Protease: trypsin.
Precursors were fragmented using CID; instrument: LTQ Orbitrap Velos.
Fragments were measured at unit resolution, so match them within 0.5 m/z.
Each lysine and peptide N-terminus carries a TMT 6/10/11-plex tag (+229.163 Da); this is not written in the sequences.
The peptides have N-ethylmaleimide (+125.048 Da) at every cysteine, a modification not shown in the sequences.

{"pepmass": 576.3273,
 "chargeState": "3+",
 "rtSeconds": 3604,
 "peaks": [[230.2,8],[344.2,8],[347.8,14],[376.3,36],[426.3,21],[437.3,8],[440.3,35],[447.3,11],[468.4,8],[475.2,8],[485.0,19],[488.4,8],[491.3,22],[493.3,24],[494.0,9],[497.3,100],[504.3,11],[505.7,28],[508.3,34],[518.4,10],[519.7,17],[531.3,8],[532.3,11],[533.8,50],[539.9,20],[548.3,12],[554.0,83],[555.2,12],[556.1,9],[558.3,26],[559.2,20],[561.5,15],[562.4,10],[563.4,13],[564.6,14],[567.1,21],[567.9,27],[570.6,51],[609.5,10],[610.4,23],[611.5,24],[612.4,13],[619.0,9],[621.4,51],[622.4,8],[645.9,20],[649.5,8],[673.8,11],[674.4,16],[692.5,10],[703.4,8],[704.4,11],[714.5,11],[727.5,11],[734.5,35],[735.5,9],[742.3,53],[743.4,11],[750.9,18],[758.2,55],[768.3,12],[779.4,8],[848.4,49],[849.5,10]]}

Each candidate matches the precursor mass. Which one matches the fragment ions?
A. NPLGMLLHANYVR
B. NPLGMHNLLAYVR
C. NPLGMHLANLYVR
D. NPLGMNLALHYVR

NPLGMHNLLAYVR, candidate B.

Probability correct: 99%
Peak assignments:
497.3 → b7^2
554.0 → b8^2
742.3 → b5
570.6 → prec-18^3
621.4 → y5
848.4 → y7
440.3 → b6^2
734.5 → y6
508.3 → y4
493.3 → y8^2
611.5 → b4
610.4 → b9^2
491.3 → y4-17
645.9 → b10^2
612.4 → b4 M+1
743.4 → b5 M+1
727.5 → b11^2
692.5 → y12^2
849.5 → y7 M+1
735.5 → y6 M+1
437.3 → y3
622.4 → y5 M+1
344.2 → b1
488.4 → b7-18^2